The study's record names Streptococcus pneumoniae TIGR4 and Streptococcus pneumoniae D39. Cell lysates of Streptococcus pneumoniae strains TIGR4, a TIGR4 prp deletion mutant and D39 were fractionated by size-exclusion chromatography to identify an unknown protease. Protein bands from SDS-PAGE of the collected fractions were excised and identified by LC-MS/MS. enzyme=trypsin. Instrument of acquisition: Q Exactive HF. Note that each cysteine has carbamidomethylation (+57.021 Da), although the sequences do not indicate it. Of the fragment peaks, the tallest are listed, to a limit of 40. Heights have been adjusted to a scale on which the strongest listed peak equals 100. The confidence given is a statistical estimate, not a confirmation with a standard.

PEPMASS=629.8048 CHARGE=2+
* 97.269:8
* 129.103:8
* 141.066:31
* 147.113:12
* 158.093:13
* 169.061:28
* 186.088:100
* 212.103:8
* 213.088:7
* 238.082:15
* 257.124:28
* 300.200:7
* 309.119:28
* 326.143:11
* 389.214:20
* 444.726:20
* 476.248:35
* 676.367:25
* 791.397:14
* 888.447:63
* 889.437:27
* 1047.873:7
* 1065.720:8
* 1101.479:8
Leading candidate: ANANPDSLSGGQK
Assignment confidence: very strong, 99%
Elemental formula: C50H83N17O21
Theoretical neutral mass: 1257.5949 Da
Error: +0.1 ppm
Share of listed intensity explained: 72%
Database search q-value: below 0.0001
From protein: Amino acid ABC transporter, ATP-binding protein (SPD_1099, A0A0H2ZPL5)
Location: 134-146
Protein's organism: Streptococcus pneumoniae
Annotation: y1-H2O at 129.103; y1 at 147.113; a2 at 158.093; b2-NH3 at 169.061; b2 at 186.088; int. NP at 212.103; int. PD at 213.088; b3 at 257.124; y4 at 389.214; y9++ at 444.726; y5 at 476.248; y7 at 676.367; y8 at 791.397; y9 at 888.447